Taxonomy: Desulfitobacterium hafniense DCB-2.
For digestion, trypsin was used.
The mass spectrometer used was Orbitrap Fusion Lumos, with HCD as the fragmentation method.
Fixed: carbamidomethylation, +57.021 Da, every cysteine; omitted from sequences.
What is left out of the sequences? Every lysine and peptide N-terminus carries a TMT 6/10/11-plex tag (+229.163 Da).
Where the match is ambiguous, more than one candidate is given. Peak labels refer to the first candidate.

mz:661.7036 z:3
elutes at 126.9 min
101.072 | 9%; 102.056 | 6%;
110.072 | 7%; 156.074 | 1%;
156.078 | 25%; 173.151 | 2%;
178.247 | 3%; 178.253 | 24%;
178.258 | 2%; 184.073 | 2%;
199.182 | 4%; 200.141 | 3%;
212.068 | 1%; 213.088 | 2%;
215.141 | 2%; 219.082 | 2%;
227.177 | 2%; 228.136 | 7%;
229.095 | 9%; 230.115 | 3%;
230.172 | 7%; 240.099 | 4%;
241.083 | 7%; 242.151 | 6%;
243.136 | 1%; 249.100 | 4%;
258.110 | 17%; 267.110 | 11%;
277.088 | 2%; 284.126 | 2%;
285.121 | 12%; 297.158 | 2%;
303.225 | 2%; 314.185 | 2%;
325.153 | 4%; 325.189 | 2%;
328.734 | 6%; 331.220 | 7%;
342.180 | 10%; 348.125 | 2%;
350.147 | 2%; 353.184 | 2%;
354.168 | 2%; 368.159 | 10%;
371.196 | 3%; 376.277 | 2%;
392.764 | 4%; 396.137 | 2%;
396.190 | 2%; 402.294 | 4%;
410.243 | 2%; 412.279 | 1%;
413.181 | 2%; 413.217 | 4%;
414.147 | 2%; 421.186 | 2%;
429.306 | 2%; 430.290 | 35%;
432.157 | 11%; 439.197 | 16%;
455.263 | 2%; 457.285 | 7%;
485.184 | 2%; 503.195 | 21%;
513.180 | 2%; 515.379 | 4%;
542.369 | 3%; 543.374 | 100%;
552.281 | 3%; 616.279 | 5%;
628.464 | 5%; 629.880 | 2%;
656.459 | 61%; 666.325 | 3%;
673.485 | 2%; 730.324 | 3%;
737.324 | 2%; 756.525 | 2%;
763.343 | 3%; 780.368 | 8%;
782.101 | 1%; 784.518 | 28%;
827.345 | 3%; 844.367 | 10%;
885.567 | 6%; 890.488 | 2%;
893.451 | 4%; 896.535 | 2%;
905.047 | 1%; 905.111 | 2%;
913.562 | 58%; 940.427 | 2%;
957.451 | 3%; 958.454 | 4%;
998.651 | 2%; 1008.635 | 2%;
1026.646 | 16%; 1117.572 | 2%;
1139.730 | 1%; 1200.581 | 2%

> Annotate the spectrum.
156.08 y1 +H | 285.12 y2 +E | 432.16 y3 +M(ox) | 503.20 y4 +A | 616.28 y5 +I | 730.32 y6 +N | 844.37 y7 +N | 957.45 y8 +I | 331.22 b1 +T | 430.29 b2 +V | 543.37 b3 +L | 656.46 b4 +I | 784.52 b5 +Q | 913.56 b6 +E | 1026.65 b7 +L | 1139.73 b8 +I | 267.11 y2-18 | 368.16 y3-64 | 414.15 y3-18 | 439.20 y4-64 | 485.18 y4-18 | 552.28 y5-64 | 666.33 y6-64 | 780.37 y7-64 | 827.35 y7-17 | 893.45 y8-64 | 940.43 y8-17 | 412.28 b2-18 | 896.54 b6-17 | 1008.64 b7-18 | 303.23 a1 | 402.29 a2 | 515.38 a3 | 628.46 a4 | 756.53 a5 | 885.57 a6 | 998.65 a7 | 199.18 int(LI-28) | 200.14 int(IN-28) | 215.14 int(EL-28) | 219.08 int(AM(ox)) | 227.18 int(LI) | 228.14 int(IN) | 229.10 int(NN) | 230.12 int(QE-28) | 240.10 int(QE-18) | 242.15 int(IQ) | 243.14 int(EL) | 258.11 int(QE) | 277.09 int(M(ox)E) | 342.18 int(INN) | 348.13 int(AM(ox)E) | 353.18 int(IQE-18) | 371.20 int(IQE) | 413.22 int(NNIA) | 455.26 int(LINN) | 101.07 imm Q | 102.06 imm E | 110.07 imm H | 230.17 intact tag

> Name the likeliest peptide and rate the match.
TVLIQELINNIAM(ox)EH, probability 99%

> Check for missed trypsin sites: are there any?
None present.

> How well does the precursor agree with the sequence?
Expected m/z 661.6976; deviation +9.1 ppm.

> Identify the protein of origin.
ATP synthase subunit beta (atpD, B8FZ34), residues 159 to 173.